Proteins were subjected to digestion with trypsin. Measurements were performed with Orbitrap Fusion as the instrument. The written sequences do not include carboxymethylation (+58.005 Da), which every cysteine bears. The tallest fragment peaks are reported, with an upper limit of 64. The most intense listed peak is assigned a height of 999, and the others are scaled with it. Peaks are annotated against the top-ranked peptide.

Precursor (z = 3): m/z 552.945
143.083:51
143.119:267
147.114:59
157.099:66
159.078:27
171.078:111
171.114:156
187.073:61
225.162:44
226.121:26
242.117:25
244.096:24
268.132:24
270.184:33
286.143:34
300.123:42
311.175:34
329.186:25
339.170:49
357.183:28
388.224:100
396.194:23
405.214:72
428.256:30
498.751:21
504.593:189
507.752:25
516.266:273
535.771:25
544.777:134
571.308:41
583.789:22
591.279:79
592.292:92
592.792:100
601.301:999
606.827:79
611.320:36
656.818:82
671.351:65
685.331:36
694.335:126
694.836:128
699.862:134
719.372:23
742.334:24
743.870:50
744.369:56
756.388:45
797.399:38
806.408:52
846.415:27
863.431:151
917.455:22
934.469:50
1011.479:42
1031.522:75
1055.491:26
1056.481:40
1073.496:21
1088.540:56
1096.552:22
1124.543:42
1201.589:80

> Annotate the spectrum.
int. P(+15.99)G-CO	143.083
a2	143.119
y1	147.114
int. VG	157.099
int. GE-CO	159.078
int. P(+15.99)G	171.078
b2	171.114
int. GE	187.073
int. GPA	226.121
int. P(+15.99)GP	268.132
b3	270.184
int. VGE	286.143
int. GEP(+15.99)	300.123
int. P(+15.99)GPA	339.170
int. P(+15.99)GPAG	396.194
y4	405.214
y11-NH3 2+	507.752
y11 2+	516.266
y12-H2O 2+	535.771
y12 2+	544.777
y6	591.279
y13-H2O 2+	592.292
y13-NH3 2+	592.792
y13 2+	601.301
y14-H2O 2+	656.818
y15-H2O 2+	685.331
y15 2+	694.335
y15 2+ M+1	694.836
y7	719.372
y16 2+	743.870
y16 2+ M+1	744.369
y8	806.408
y9-NH3	846.415
y9	863.431
y10	934.469
y11	1031.522
y12	1088.540
y13	1201.589

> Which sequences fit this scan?
GLVGEP(+15.99)GPAGSKGESGNK
Conf.: 90%